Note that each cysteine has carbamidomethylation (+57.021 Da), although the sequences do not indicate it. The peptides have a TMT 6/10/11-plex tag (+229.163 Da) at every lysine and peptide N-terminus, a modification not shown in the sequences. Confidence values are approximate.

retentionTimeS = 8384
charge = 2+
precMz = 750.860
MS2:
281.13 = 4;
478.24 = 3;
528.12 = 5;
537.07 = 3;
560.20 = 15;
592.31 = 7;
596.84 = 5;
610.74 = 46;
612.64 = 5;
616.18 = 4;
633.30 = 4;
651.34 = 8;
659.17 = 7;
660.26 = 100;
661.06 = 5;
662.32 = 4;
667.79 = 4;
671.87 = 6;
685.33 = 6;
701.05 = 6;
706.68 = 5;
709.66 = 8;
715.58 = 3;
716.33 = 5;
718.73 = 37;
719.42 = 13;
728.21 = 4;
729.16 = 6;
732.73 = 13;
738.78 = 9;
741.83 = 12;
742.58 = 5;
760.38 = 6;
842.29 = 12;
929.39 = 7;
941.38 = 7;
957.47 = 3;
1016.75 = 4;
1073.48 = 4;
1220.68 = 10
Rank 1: QDSPGQSSGFVY
Conf.: 99%
Mods: only the fixed ones; Monoisotopic mass: 1499.7095 Da; Explained intensity: 18%; Backbone bonds with an ion: 5 of 11; Protein: Cystathionine gamma-lyase (Cth, P18757); Protein positions: 48-59; Protein's organism: Rattus norvegicus; Order not shown by the fragments: Q1-S3, P4-Q6, S8-G9, V11-Y12
Annotated peaks:
| m/z | ion |
|---|---|
| 281.13 | y2 |
| 659.17 | y6 |
| 941.38 | y9 |
| 560.20 | b3 |
| 842.29 | b6 |
| 929.39 | b7 |
| 1073.48 | b9 |
| 1220.68 | b10 |
| 741.83 | parent-H2O^2 |

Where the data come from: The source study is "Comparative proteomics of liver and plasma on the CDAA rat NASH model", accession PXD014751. The sample is from Rattus norvegicus. Conditions of this sample: strain: Han Wistar (RjHan:WI); time: 12 weeks on diet; diet: CDAA and CSAA animals mixed in one TMT plex. The digestion used trypsin. Data were collected with CID fragmentation on Orbitrap Fusion Lumos. The fragment scans are low resolution (about ±0.5 m/z).